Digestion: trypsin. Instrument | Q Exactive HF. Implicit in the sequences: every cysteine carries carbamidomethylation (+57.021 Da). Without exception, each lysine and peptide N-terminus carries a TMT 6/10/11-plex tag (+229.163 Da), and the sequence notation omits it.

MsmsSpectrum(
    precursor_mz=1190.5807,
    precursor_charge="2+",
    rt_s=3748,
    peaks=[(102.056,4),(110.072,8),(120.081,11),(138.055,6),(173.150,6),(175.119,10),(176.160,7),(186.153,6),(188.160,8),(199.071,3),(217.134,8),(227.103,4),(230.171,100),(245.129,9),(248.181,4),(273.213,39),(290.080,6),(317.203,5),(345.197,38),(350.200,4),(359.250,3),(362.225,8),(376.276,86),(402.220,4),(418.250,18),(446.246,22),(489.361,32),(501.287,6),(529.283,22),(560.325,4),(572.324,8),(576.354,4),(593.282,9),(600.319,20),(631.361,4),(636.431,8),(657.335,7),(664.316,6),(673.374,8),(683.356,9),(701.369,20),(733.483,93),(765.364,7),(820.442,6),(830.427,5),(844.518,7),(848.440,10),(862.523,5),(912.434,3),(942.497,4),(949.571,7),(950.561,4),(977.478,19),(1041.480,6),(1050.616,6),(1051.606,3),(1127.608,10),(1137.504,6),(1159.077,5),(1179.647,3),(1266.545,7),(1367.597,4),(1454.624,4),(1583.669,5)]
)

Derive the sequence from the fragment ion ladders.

Precursor m/z = 1190.5807, charge = 2+, neutral mass = 2379.147 Da.

We read the y series from the C-terminus, starting from water plus a proton (19.018):
y1 376.276: +357.258 = K(+229.16)
y2 489.361: +113.085 = L/I
y3 636.431: +147.070 = F
y4 733.483: +97.052 = P
y5 862.523: +129.040 = E
y? 1179.647: +317.124 = a gap (could be M + W, in either order)
Intact peptide (MH+) less the final y ion: 1200.51 = a gap of unknown composition

Here is the b series, read from the N-terminus and starting from a proton (1.007):
b1 345.197: +344.190 = D with the terminal +229.16
b2 446.246: +101.049 = T
b3 593.282: +147.036 = M(+15.99)
b4 664.316: +71.034 = A
b5 765.364: +101.048 = T
b6 912.434: +147.070 = F
b7 1041.480: +129.046 = E

Joining the ladders at b 1041.480 and y 1179.647: 160.03 = C(+57.02)

From these steps alone: DTM(+15.99)ATFEC[gap 317.124]EPFLK. Any L could be I.

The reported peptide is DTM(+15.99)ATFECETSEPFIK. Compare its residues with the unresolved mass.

- ETS: calculated 317.122, observed 317.124
The peptide's calculated mass is 2379.138 Da.

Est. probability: 0.99
Fragment ions: 376.276 = y1, 489.361 = y2, 636.431 = y3, 733.483 = y4, 862.523 = y5, 1179.647 = y8, 345.197 = b1, 446.246 = b2, 593.282 = b3, 664.316 = b4, 765.364 = b5, 912.434 = b6, 1041.480 = b7, 359.250 = y1-NH3, 844.518 = y5-H2O, 529.283 = b3-CH4SO, 600.319 = b4-CH4SO, 701.369 = b5-CH4SO, 848.440 = b6-CH4SO, 977.478 = b7-CH4SO, 1137.504 = b8-CH4SO, 1266.545 = b9-CH4SO, 1367.597 = b10-CH4SO, 1454.624 = b11-CH4SO, 1583.669 = b12-CH4SO, 317.203 = a1, 418.250 = a2, 217.134 = int(PF-CO), 227.103 = int(EP), 245.129 = int(PF), 290.080 = int(EC), 102.056 = imm. E, 120.081 = imm. F, 230.171 = whole tag